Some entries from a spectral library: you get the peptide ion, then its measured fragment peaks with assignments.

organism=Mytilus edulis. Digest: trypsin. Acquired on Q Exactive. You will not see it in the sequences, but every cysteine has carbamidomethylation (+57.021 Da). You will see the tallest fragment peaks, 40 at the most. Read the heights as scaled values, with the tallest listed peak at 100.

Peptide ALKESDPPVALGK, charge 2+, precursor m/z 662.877
101.071 [2.7%] 110.071 [2.5%] 129.102 [100.0%] [y1-18] 130.086 [7.2%] [y1-17] 136.075 [5.9%]
147.113 [10.5%] [y1] 157.133 [15.4%] [a2] 175.118 [4.3%] 186.123 [2.7%] [y2-18] 200.138 [7.0%]
204.134 [18.5%] [y2] 240.134 [5.5%] [internal-KE-18] 258.144 [2.6%] [internal-KE] 294.180 [6.7%] [internal-PPV] 303.128 [2.3%]
313.222 [2.6%] [b3] 317.217 [7.1%] [y3] 365.217 [9.9%] [internal-PPVA] 388.255 [13.1%] [y4] 424.254 [4.2%] [b4-18]
442.265 [11.4%] [b4] 460.201 [12.3%] [internal-KESD] 478.302 [7.4%] [internal-PPVAL] 553.332 [4.8%] 570.812 [13.1%] [y11^2]
584.372 [7.0%] [y6] 599.349 [2.3%] 644.322 [8.4%] [b6] 681.427 [76.7%] [y7] 694.295 [6.5%]
753.374 [2.2%] 824.410 [2.3%] 845.432 [5.0%] 883.488 [10.4%] [y9] 909.438 [8.8%]
994.504 [4.1%] [y10-18] 1008.529 [2.3%] [b10] 1012.523 [11.2%] [y10] 1019.490 [2.5%] 1140.621 [3.8%] [y11]
Confidence: 0.99

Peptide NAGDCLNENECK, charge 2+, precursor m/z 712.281
101.070 [8.7%] 110.071 [53.4%] 113.070 [18.6%] 129.102 [81.5%] [y1-18] 130.086 [26.7%] [y1-17]
133.042 [25.1%] [imm(C(cam))] 141.065 [38.0%] 147.112 [39.5%] [y1] 158.092 [100.0%] [a2] 169.060 [18.6%] [b2-17]
175.118 [8.8%] 186.087 [75.7%] [b2] 226.081 [20.3%] [b3-17] 244.091 [10.8%] [internal-NE] 246.179 [9.9%]
294.117 [19.1%] 307.142 [65.0%] [y2] 312.127 [8.8%] 333.085 [19.8%] [internal-GDC] 341.109 [17.9%] [b4-17]
341.217 [26.4%] 343.143 [8.5%] 358.135 [9.6%] [b4] 414.107 [7.7%] 418.172 [24.4%] [y3-18]
421.191 [8.8%] 436.185 [15.4%] [y3] 550.229 [45.7%] [y4] 587.230 [18.3%] 605.236 [9.9%]
661.257 [17.3%] [y5-18] 679.265 [31.5%] [y5] 776.287 [10.8%] [y6-17] 793.310 [78.5%] [y6] 906.395 [41.8%] [y7]
941.472 [19.6%] 1066.417 [33.7%] [y8] 1181.435 [18.2%] 1238.473 [60.1%] [y10] 1319.466 [8.4%]
Confidence: 0.99

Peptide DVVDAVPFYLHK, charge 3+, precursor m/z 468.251
97.065 [2.2%] 110.071 [22.4%] [imm(H)] 120.081 [12.4%] [imm(F)] 127.086 [9.7%] 129.102 [8.2%] [y1-18]
130.086 [3.0%] [y1-17] 136.076 [13.5%] [imm(Y)] 142.086 [15.5%] 143.118 [7.5%] 147.112 [6.4%] [y1]
156.077 [5.2%] 159.076 [3.3%] [internal-DA-28] 159.090 [2.2%] 169.098 [11.7%] 170.081 [2.3%]
187.072 [10.2%] [internal-DA] 187.107 [100.0%] [a2] 215.102 [53.4%] [b2] 217.132 [8.2%] [internal-PF-28] 245.127 [9.6%] [internal-PF]
251.150 [7.7%] [internal-LH] 258.143 [2.3%] 266.162 [10.6%] [y2-18] 284.172 [18.2%] [y2] 286.139 [35.3%] [internal-VDA]
314.169 [2.3%] [b3] 339.202 [2.6%] 397.254 [7.4%] [y3] 401.169 [2.4%] 402.722 [8.8%] [y6^2]
408.193 [17.8%] [internal-PFY] 414.210 [3.0%] [internal-YLH] 521.276 [2.4%] [internal-PFYL] 560.322 [9.8%] [y4] 630.337 [8.0%]
658.328 [5.7%] [internal-PFYLH] 676.348 [3.3%] 707.383 [5.2%] [y5] 708.377 [2.5%] 804.440 [37.8%] [y6]
Confidence: 0.99